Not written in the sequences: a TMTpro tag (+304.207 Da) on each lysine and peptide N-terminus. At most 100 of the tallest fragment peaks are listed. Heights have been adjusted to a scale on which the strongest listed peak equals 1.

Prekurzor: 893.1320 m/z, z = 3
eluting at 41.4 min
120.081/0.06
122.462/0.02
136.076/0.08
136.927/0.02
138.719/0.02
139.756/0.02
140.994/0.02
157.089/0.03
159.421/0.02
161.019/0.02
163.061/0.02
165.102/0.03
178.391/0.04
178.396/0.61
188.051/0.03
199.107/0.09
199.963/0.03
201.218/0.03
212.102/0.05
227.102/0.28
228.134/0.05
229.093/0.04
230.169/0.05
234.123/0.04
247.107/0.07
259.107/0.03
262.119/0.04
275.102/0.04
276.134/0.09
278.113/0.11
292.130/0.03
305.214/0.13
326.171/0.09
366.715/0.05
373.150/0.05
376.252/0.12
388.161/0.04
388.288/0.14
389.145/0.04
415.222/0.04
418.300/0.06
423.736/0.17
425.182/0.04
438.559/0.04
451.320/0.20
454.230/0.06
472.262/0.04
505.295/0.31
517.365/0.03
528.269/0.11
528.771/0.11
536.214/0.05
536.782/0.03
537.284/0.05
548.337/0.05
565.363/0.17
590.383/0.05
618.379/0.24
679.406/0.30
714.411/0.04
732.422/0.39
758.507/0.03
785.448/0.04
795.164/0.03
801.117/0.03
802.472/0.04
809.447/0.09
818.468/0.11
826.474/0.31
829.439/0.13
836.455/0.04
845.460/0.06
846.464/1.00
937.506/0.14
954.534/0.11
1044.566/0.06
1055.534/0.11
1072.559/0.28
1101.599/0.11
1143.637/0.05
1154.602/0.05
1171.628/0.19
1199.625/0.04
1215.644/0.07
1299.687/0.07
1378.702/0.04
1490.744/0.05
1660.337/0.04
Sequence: AEINNPEVQYNFQFNNK
Conf.: 99%
Intensity explained: 70%; Cleavages seen: 15 of 16; Protein match: Large ribosomal subunit protein mL38 (MRPL35, Q06678); Residues: 108-124; Precursor neutral mass: 2676.374 Da
Annotated peaks:
- immonium F, 120.081
- immonium Y, 136.076
- internal-PE-CO, 199.107
- internal-NP, 212.102
- internal-PE, 227.102
- internal-IN, 228.134
- internal-NN, 229.093
- internal-NF-CO, 234.123
- internal-NF, 262.119
- internal-FQ, 276.134
- internal-YN, 278.113
- internal-QY, 292.130
- whole tag, 305.214
- internal-PEV, 326.171
- b1+, 376.252
- internal-YNF, 425.182
- y1+, 451.320
- internal-PEVQ, 454.230
- b2+, 505.295
- y2-NH3+, 548.337
- y2+, 565.363
- a3+, 590.383
- b3+, 618.379
- y3+, 679.406
- b4-H2O+, 714.411
- b4+, 732.422
- y4-NH3+, 809.447
- a5+, 818.468
- y4+, 826.474
- b5-NH3+, 829.439
- b5+, 846.464
- y5-NH3+, 937.506
- y5+, 954.534
- a7+, 1044.566
- b7-NH3+, 1055.534
- b7+, 1072.559
- y6+, 1101.599
- a8+, 1143.637
- b8-NH3+, 1154.602
- b8+, 1171.628
- y7+, 1215.644
- b9+, 1299.687
- y8+, 1378.702

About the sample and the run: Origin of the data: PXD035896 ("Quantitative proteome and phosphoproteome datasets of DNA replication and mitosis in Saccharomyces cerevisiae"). Species sampled: Saccharomyces cerevisiae. Experimental condition: strain: W303; material: cells; genotype: wild type; medium: YEPD (yeast extract, peptone, glucose); method: TMT isobaric labelling. The peptides come from proteins digested with trypsin. Spectra were acquired by HCD fragmentation.